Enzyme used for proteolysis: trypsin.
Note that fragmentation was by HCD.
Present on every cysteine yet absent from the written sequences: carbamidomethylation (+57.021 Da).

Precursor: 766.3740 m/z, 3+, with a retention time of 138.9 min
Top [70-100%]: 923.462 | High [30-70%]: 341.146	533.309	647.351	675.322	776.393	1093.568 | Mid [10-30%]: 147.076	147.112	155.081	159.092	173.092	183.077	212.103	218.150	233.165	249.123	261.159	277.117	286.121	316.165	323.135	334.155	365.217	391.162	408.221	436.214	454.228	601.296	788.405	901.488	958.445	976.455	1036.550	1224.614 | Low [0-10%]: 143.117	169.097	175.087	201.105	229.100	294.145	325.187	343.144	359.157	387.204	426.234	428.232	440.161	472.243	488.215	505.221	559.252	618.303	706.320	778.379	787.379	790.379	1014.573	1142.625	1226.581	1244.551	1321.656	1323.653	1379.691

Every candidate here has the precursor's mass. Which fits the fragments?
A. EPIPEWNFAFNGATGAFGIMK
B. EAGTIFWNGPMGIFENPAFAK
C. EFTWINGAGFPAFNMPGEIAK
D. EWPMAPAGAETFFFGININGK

EAGTIFWNGPMGIFENPAFAK, labeled B. Per candidate, the matched b and y ions number 1 for A, 14 for B, 5 for C and 1 for D.

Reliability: 0.99
Ion assignments:
mz,ion
923.462,y8
533.309,y5
647.351,y6
776.393,y7
1093.568,y10
341.146,b4-H2O
365.217,y3
454.228,b5-H2O
159.092,imm. W
277.117,int. FE
249.123,int. FE-CO
601.296,b6-H2O
1036.550,y9
233.165,int. IF-CO
212.103,int. NP
218.150,y2
183.077,b2-H2O
155.081,int. GP
286.121,int. GPM
261.159,int. IF
173.092,a2
316.165,int. PAF
1224.614,y11
147.112,y1
391.162,int. FEN
334.155,int. FW
976.455,b9
958.445,b9-H2O
787.379,b7-H2O
359.157,b4
169.097,int. PA
201.105,int. PM-CO
1321.656,y12
505.221,int. FWNG
472.243,b5
387.204,int. PAFA
488.215,int. FENP
343.144,int. GPMG
229.100,int. PM
1244.551,b12-NH3